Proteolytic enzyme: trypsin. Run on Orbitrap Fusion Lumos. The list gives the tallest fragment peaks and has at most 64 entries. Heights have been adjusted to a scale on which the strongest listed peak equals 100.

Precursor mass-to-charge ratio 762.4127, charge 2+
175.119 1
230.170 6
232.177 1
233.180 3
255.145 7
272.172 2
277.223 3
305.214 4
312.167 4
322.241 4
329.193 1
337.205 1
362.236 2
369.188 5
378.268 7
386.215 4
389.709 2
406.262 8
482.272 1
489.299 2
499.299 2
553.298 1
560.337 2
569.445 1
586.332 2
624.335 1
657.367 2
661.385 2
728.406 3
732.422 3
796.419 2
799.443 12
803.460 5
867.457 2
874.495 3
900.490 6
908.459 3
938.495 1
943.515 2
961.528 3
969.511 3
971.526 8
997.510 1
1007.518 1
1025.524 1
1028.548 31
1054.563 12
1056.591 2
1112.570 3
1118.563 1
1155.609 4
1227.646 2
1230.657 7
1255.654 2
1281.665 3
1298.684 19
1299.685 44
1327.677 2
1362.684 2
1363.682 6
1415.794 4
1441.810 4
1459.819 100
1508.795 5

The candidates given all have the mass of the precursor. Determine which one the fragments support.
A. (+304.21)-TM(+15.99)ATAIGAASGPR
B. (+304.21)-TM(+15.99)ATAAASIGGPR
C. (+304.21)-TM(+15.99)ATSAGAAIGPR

B fits best.

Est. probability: 0.99
Marked peaks: 175.119 y(1) +R | 272.172 y(2) +P | 329.193 y(3) +G | 386.215 y(4) +G | 499.299 y(5) +I | 586.332 y(6) +S | 657.367 y(7) +A | 728.406 y(8) +A | 799.443 y(9) +A | 900.490 y(10) +T | 971.526 y(11) +A | 1118.563 y(12) +M(+15.99) | 406.262 b(1) +(+304.21)-T | 553.298 b(2) +M(+15.99) | 624.335 b(3) +A | 796.419 b(5) +TA | 867.457 b(6) +A | 938.495 b(7) +A | 1025.524 b(8) +S | 255.145 y(2)-NH3 | 312.167 y(3)-NH3 | 369.188 y(4)-NH3 | 482.272 y(5)-NH3 | 1054.563 y(12)-CH4SO | 489.299 b(2)-CH4SO | 560.337 b(3)-CH4SO | 661.385 b(4)-CH4SO | 732.422 b(5)-CH4SO | 803.460 b(6)-CH4SO | 874.495 b(7)-CH4SO | 961.528 b(8)-CH4SO | 1007.518 b(8)-H2O | 378.268 a(1) | 305.214 intact tag